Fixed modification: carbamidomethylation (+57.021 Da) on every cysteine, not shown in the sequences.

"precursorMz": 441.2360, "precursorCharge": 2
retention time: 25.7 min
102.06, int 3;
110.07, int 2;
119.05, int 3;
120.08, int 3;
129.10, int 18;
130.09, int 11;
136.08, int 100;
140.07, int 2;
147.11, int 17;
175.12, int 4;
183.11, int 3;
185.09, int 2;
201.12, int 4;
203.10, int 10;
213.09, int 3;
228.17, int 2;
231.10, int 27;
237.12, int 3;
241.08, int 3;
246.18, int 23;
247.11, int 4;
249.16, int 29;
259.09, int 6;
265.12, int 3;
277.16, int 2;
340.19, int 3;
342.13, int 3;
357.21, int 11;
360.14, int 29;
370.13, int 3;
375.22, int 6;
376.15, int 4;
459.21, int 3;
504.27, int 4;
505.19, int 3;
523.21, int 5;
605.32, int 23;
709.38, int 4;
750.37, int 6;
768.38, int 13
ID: LYTEEVK
Reliability: very high
Modified residues: none
Chemical formula: C40H64N8O14
Peak labels: 102.06 is E immonium, 129.10 is y1-H2O+, 130.09 is y1-NH3+, 136.08 is Y immonium, 147.11 is y1+, 203.10 is internal TE-CO, 213.09 is internal TE-H2O, 228.17 is y2-H2O+, 231.10 is internal TE, 237.12 is internal YT-CO, 241.08 is internal EE-H2O, 246.18 is y2+, 247.11 is internal YT-H2O, 249.16 is a2+, 259.09 is internal EE, 265.12 is internal YT, 277.16 is b2+, 342.13 is internal TEE-H2O, 357.21 is y3-H2O+, 360.14 is internal TEE, 375.22 is y3+, 459.21 is internal TEEV, 504.27 is y4+, 523.21 is internal YTEE, 605.32 is y5+, 750.37 is y6-H2O+, 768.38 is y6+

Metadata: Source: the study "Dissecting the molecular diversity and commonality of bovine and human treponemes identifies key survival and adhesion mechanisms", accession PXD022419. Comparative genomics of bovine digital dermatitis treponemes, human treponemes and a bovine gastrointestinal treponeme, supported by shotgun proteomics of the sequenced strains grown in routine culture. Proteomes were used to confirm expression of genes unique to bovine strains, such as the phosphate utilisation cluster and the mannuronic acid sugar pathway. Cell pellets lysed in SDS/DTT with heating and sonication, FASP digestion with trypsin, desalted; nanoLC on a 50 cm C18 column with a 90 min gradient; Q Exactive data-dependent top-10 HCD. Conditions of this sample: material: cell pellet. Protease used: trypsin. The instrument was Q Exactive.